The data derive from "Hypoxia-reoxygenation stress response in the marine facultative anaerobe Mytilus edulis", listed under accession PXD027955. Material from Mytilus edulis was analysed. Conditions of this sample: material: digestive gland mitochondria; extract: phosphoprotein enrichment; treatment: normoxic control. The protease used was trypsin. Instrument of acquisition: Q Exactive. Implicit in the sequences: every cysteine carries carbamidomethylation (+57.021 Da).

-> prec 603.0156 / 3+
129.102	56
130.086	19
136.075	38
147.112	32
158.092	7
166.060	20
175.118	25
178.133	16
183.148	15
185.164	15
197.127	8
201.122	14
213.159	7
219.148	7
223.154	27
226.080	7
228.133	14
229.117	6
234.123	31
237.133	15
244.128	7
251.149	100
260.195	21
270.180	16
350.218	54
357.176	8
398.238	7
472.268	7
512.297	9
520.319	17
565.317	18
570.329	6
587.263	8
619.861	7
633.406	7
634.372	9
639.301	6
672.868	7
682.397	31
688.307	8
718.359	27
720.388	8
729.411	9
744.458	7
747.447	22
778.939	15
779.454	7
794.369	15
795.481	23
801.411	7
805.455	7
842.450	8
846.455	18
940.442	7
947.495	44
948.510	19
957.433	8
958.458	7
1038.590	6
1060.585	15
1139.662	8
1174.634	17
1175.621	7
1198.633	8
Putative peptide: LHVLGLNITKDDEVLK
Certainty: 0.99
Modifications: none
Calculated mass: 1806.0251 Da
Error: -0.1 ppm
Bonds covered: 12 of 15
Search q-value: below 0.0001
Observed mass: 1806.025 Da
Annotated peaks:
129.102  y1-H2O
130.086  y1-NH3
147.112  y1
185.164  internal-VL-CO
201.122  internal-EV-CO
213.159  internal-VL
223.154  a2
228.133  internal-LN
229.117  internal-EV
237.133  internal-HV
244.128  internal-KD
251.149  b2
260.195  y2
270.180  internal-VLG
350.218  b3
398.238  internal-LGLN
520.319  b5
565.317  y15+++
633.406  b6
672.868  y12++
718.359  y6
729.411  y13++
747.447  b7
778.939  y14++
846.455  y7
947.495  y8
1060.585  y9
1174.634  y10